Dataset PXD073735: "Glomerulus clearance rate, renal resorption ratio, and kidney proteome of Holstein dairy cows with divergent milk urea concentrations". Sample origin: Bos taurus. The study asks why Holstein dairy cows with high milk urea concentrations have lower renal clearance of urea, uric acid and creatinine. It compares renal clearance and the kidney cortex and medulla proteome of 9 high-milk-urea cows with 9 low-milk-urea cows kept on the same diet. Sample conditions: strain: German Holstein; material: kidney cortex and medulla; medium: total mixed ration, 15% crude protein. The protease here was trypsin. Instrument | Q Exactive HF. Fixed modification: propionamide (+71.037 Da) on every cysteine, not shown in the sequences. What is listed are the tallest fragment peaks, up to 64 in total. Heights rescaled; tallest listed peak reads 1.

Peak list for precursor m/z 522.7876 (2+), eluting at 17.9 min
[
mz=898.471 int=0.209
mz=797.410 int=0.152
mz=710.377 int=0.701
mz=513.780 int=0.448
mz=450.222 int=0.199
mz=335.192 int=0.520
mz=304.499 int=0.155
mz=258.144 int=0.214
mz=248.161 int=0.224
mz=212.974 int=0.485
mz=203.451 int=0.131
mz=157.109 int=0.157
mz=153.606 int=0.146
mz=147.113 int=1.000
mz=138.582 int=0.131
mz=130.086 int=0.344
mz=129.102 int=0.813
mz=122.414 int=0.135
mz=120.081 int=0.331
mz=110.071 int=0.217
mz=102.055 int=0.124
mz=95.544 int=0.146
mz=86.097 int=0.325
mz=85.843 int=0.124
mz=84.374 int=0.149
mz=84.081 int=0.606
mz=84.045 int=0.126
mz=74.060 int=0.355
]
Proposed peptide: RPEVLDSTK (prob. 0.99)
Elemental formula: C44H77N13O16 | Precursor error: -0.5 ppm | Cleavages seen: 4 of 8 | Protein: Cytochrome b-c1 complex subunit Rieske, mitochondrial (UQCRFS1, P13272) | Protein positions: 93-101 | Species: Bos taurus | Observed mass: 1043.561 Da
Peak labels: 74.06 = T immonium, 84.05 = E-H2O immonium, 84.08 = K-NH3 immonium, 86.10 = L/I immonium, 102.06 = E immonium, 129.10 = y1-H2O, 130.09 = y1-NH3, 147.11 = y1, 248.16 = y2, 335.19 = y3, 450.22 = y4, 513.78 = prec-H2O++, 710.38 = b6, 797.41 = b7, 898.47 = b8